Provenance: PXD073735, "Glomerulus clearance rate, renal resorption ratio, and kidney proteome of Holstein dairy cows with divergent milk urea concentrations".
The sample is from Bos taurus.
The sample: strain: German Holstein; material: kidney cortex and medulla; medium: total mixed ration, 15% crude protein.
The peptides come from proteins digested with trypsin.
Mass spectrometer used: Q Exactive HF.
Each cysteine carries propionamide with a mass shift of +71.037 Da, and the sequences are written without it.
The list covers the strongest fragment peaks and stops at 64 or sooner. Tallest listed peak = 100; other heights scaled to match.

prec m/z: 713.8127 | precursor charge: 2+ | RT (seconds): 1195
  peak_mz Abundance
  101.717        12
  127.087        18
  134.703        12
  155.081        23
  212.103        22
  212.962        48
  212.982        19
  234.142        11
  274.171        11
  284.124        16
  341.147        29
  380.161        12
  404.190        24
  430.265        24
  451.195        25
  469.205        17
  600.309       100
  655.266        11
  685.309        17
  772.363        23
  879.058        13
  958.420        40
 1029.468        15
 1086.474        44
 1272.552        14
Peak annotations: 404.190 [y4]; 600.309 [y6]; 772.363 [y8]; 958.420 [y10]; 1029.468 [y11]; 1086.474 [y12]; 1272.552 [y14]; 685.309 [y15^2]; 155.081 [b2]; 212.103 [b3]; 341.147 [b4]; 469.205 [b6]; 655.266 [b8]; 380.161 [b5-H2O]; 451.195 [b6-H2O]; 127.087 [a2]; 284.124 [internal-PGE]
Plausible peptides:
1. GPGEGAGEGDPVGGRD | 99%
PTMs: none
Share of listed intensity explained: 75%
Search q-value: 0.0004
Protein match: Solute carrier family 26 member 1 (SLC26A1, A0A3Q1M3P2)
Taxon: Bos taurus
Cleavage: one end was not made by the enzyme